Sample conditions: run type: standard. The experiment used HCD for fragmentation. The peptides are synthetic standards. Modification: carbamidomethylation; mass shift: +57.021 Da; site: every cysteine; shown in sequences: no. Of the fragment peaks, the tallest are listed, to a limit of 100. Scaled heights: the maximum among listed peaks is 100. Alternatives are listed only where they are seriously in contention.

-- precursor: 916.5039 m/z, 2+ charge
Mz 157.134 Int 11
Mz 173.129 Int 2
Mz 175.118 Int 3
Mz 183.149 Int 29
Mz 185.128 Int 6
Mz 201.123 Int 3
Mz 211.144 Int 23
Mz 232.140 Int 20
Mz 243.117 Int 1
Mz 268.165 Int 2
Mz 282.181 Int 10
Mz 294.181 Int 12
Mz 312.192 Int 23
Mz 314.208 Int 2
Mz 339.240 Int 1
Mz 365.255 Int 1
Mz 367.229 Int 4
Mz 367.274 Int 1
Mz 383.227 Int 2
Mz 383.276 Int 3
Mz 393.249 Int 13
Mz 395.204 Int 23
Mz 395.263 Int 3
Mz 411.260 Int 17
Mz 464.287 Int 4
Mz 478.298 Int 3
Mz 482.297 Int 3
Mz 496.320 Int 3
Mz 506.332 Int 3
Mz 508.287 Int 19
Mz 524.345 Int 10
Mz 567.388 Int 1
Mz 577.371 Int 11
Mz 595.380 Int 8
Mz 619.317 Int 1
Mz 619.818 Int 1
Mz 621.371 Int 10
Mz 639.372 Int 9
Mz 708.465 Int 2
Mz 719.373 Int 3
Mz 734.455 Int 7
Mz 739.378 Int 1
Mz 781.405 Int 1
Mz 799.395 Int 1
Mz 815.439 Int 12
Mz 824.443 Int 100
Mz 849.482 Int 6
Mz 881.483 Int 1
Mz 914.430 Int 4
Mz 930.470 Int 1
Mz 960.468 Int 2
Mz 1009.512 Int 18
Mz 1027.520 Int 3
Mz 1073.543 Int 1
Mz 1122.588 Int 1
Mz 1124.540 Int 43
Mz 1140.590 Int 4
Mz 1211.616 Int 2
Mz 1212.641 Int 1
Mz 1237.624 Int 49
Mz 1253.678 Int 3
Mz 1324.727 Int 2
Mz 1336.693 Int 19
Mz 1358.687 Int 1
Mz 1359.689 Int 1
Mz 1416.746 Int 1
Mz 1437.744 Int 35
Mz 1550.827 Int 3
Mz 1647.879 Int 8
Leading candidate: AIPITVLDCDLLLYGR
Assignment confidence: near certain
Elemental formula: C83H138N20O24S; Precursor error: +1.0 ppm; Intensity explained: 89%; Backbone bonds with an ion: 14 of 15
Peak assignments: 157.134 a2, 173.129 int. TV-28, 175.118 y1, 183.149 int. IP-28, 185.128 b2, 201.123 int. TV, 211.144 int. IP, 232.140 y2, 282.181 b3, 294.181 int. PIT-18, 312.192 int. PIT, 314.208 int. ITV, 395.204 y3, 395.263 b4, 411.260 int. PITV, 478.298 b5-18, 508.287 y4, 524.345 int. PITVL, 567.388 a6, 577.371 b6-18, 595.380 b6, 619.317 y10(2+), 619.818 y10(2+)+i, 621.371 y5, 639.372 int. PITVLD, 708.465 b7, 719.373 y12(2+), 734.455 y6, 815.439 y14-18(2+), 824.443 y14(2+), 849.482 y7, 1009.512 y8, 1124.540 y9, 1237.624 y10, 1324.727 b12, 1336.693 y11, 1437.744 y12, 1550.827 y13, 1647.879 y14